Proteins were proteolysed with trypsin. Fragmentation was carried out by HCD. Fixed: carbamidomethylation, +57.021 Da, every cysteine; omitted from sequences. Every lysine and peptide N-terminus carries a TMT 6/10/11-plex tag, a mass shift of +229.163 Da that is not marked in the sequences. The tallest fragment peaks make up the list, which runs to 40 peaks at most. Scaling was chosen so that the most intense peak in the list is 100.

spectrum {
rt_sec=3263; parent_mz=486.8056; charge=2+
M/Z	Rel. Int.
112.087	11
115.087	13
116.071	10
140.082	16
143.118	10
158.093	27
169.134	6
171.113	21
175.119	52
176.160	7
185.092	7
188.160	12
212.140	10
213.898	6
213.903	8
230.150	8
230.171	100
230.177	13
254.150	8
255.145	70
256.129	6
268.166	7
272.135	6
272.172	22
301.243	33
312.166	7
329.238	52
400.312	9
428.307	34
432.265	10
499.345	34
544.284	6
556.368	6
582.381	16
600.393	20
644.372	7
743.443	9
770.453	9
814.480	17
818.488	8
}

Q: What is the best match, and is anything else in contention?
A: VVATTPR (prob. 0.99)

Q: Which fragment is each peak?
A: {"112.087": "imm. R-NH3", "143.118": "int(VA-CO)", "158.093": "y1-NH3", "171.113": "int(VA)", "175.119": "y1", "230.171": "whole tag", "255.145": "y2-NH3", "272.172": "y2", "301.243": "a1", "329.238": "b1", "400.312": "a2", "428.307": "b2", "499.345": "b3", "582.381": "b4-H2O", "600.393": "b4", "644.372": "y6"}

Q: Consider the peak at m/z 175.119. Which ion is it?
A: m/z 175.119 is labelled y1, which refers to the last residue (R), charge 1+.

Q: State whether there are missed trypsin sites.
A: No, none.

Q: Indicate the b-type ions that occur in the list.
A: b1, b2, b3 and b4.

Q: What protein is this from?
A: Pre-mod(Mdg4)-V, isoform A (pre-mod(mdg4)-V, A0A126GUZ1), residues 92 to 98; number of other genes with the same peptide: 1.